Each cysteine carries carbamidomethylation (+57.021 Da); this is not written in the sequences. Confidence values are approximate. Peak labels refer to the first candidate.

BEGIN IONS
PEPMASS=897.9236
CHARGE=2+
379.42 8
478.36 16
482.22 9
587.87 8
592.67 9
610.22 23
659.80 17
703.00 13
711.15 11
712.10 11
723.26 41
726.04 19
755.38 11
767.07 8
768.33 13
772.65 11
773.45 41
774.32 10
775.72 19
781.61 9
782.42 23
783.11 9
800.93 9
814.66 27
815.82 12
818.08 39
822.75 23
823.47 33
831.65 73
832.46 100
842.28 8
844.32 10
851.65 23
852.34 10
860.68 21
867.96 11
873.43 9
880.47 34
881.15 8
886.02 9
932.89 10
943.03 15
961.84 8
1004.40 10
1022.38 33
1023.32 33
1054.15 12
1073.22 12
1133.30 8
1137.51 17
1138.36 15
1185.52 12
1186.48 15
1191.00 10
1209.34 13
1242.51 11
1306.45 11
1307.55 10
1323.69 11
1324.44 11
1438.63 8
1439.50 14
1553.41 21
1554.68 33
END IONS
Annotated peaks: y5 at 482.22, y7 at 610.22, y8 at 723.26, y9 at 852.34, y11 at 1022.38, y12 at 1137.51, y14 at 1323.69, y15 at 1438.63, y16 at 1553.41, b8 at 886.02, b11 at 1185.52, b12 at 1242.51, b15(2+) at 782.42, b16(2+) at 831.65, y11-H2O at 1004.40, b10-H2O at 1054.15, b7 or b15-H2O(2+) at 773.45, y12+i at 1138.36
Proposed sequence: LQDDDADLGELGAHLVGG, very strong
Formula: C75H119N21O30
Precursor mass error: -5.9 ppm
Explained intensity: 33%
Backbone bonds with an ion: 13 of 17
Source protein: DNA-directed RNA polymerase II (Os09g0110400, B9G242)
Residues: 313-330
Protein's organism: Oryza sativa
Measured neutral mass: 1793.833 Da

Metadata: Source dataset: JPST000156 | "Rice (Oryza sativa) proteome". The sample under study is from Oryza sativa. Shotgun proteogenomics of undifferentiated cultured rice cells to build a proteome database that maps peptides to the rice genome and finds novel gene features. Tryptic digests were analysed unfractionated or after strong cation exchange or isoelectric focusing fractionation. Recorded for this sample: material: undifferentiated cultured cells; extract: tryptic digest; fraction: IEF fraction 1. The enzyme used for digestion was trypsin. Instrument for these spectra: LTQ Orbitrap. Low-resolution MS/MS; allow 0.5 m/z on fragment masses.